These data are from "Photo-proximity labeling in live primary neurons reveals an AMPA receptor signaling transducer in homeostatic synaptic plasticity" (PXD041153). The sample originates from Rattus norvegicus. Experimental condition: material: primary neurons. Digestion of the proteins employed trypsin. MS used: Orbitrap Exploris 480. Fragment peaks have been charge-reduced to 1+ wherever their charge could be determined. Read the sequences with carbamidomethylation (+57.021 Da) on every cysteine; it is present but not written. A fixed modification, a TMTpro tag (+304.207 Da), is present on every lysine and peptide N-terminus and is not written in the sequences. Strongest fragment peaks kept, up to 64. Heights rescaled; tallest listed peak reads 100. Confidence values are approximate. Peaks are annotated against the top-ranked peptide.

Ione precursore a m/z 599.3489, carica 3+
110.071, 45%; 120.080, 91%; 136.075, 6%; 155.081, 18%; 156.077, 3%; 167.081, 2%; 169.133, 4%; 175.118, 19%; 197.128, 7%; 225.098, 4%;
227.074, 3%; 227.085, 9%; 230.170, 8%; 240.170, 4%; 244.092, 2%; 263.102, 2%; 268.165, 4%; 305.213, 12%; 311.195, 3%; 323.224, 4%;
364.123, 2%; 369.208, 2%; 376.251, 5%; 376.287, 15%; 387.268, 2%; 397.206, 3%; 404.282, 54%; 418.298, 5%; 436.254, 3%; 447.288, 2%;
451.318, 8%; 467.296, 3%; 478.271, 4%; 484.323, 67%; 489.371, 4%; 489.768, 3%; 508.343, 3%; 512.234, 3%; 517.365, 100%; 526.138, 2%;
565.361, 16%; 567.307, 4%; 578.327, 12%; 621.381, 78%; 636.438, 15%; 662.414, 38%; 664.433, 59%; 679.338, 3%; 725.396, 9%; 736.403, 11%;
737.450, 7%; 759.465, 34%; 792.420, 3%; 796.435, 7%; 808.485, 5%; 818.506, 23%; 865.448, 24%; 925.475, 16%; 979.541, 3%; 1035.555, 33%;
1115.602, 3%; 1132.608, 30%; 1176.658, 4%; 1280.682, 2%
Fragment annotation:
| m/z | ion |
|---|---|
| 175.12 | y1 +R |
| 387.27 | y3 +VL |
| 484.32 | y4 +P |
| 621.38 | y5 +H |
| 311.20 | y5²⁺ |
| 736.40 | y6 +D |
| 865.45 | y7 +E |
| 489.77 | y8²⁺ +I |
| 1035.56 | y9 +G |
| 1132.61 | y10 +P |
| 404.28 | b1 +V |
| 517.37 | b2 +L |
| 664.43 | b3 +F |
| 818.51 | b5 +PG |
| 467.30 | y4-NH3 |
| 376.29 | a1 |
| 489.37 | a2 |
| 636.44 | a3 |
| 155.08 | int PG |
| 169.13 | int PV-CO |
| 197.13 | int PV |
| 268.17 | int PGI |
| 397.21 | int PGIE |
| 512.23 | int PGIED |
| 110.07 | H immonium |
| 120.08 | F immonium |
| 305.21 | cleaved tag |
Peptide call: VLFPGIEDHPVLR
Conf.: 99%
Modified residues: only the fixed ones | Intensity explained: 75% | Neutral mass: 1795.025 Da | Residues whose order the peaks leave open: V11-L12